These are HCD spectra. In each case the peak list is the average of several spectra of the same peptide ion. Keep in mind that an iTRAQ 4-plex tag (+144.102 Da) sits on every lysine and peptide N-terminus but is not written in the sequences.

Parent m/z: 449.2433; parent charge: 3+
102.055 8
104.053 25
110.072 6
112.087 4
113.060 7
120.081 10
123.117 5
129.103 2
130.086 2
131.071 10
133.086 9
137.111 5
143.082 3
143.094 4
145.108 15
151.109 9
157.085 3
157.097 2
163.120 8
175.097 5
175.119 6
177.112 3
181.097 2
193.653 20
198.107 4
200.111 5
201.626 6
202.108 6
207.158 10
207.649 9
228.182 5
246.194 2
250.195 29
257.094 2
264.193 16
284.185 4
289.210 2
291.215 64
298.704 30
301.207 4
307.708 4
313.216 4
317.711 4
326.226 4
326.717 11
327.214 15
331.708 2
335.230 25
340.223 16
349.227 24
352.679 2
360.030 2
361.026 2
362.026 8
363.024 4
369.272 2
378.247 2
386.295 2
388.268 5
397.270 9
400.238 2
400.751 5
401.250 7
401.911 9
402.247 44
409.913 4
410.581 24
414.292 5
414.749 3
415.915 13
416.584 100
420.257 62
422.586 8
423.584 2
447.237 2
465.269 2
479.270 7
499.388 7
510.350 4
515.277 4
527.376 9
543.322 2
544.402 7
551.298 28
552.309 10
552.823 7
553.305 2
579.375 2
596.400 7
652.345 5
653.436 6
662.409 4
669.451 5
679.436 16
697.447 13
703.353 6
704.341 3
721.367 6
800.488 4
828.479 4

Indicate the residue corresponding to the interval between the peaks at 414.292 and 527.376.
A difference of 113.084 is observed; it matches leucine or isoleucine (L/I), residue mass 113.084.

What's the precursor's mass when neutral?
Applying (m/z − 1.00728) × 3 yields 1344.708 Da.

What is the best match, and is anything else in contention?
RLLS[Phospho]TMEK (prob. 98%)

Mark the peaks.
imm E 102.055
imm M 104.053
imm R-NH3 112.087
intact tag 145.108
b1(2+) 151.109
y2-H2O(2+) 201.626
b2(2+) 207.649
b3(2+) 264.193
y1 291.215
b4-H3PO4(2+) 298.704
b1 301.207
b5-H3PO4(2+) 349.227
a2 386.295
b2-NH3 397.270
y2-H2O 402.247
b2 414.292
b6-H3PO4(2+) 414.749
parent-H3PO4(3+) 416.584
y2 420.257
b7-H3PO4(2+) 479.270
a3 499.388
b3-NH3 510.350
b3 527.376
y3 551.298
y3+i 552.309
y3+2i 553.305
b4-H3PO4 596.400
y4 652.345
b5-H3PO4 697.447
y5-H3PO4 721.367
b6-H3PO4 828.479

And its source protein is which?
E3 ubiquitin-protein ligase RNF123 (Rnf123, Q5XPI3), residues 697 to 704.

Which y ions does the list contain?
y1, y2, y3 and y4.

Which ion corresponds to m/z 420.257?
Peak at m/z 420.257, assigned y2: the last 2 residues (EK), charge 1+.